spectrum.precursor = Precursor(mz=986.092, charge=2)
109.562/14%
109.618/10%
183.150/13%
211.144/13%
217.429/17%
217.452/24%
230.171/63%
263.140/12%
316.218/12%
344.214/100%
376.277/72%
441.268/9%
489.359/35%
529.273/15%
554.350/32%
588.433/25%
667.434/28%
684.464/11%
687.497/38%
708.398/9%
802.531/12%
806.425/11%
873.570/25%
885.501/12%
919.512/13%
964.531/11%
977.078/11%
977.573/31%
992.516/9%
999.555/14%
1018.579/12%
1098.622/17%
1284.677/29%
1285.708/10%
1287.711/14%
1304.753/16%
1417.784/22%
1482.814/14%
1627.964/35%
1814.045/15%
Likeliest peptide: (+229.16)-NPILW(+31.99)NVADVVIK(+229.16)
Reliability: fairly confident, 90%
Molecular formula: C86[13C]8H153N19[15N]2O24
Intensity explained: 76%
Bond coverage: 12 of 12
Peak assignments:
internal PI-CO 183.150
internal PI 211.144
whole tag 230.171
a1+ 316.218
b1+ 344.214
y1+ 376.277
b2+ 441.268
y2+ 489.359
b3+ 554.350
y3+ 588.433
b4+ 667.434
y4+ 687.497
y5+ 802.531
y6+ 873.570
b5+ 885.501
parent-H2O++ 977.078
parent-NH3++ 977.573
b6+ 999.555
b7+ 1098.622
b9+ 1284.677
y9-NH3+ 1287.711
y9+ 1304.753
b11+ 1482.814
y12+ 1627.964

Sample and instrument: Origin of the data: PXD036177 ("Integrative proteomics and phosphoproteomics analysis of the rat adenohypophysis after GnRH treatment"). Sample: Rattus norvegicus. Experimental condition: material: adenohypophysis; multiplexed conditions: negative control and GnRH (gonadorelin) treated. The sample was digested using trypsin. Run on Q Exactive HF, fragmented with HCD.